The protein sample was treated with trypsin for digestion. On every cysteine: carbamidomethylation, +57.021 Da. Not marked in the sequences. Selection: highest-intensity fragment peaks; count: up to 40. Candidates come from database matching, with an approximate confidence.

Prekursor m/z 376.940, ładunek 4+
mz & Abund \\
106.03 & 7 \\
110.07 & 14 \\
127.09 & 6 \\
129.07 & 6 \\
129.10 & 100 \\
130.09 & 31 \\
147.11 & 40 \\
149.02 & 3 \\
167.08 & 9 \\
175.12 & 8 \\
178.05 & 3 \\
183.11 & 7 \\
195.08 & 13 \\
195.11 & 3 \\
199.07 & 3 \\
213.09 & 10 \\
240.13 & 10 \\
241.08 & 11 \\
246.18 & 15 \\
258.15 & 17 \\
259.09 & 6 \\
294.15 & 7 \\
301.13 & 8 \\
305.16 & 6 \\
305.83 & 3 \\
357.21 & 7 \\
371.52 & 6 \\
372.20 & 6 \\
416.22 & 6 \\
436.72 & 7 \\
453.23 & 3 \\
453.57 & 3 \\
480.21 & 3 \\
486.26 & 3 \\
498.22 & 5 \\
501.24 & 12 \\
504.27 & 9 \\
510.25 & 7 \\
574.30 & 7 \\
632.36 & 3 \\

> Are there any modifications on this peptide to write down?
No, none to report.

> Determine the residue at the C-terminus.
K, lysine.

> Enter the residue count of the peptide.
12 amino acid residues.

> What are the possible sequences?
EEVKEEEKEEVK [99%]

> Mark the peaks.
m/z 129.10: y1-H2O
m/z 147.11: y1
m/z 130.09: y1-NH3
m/z 246.18: y2
m/z 501.24: b8++
m/z 241.08: b2-H2O
m/z 504.27: y4
m/z 574.30: y9++
m/z 357.21: y3-H2O
m/z 510.25: y8++
m/z 436.72: y7-H2O++
m/z 259.09: b2
m/z 416.22: y10+++
m/z 372.20: y6-H2O++
m/z 632.36: y5
m/z 486.26: b4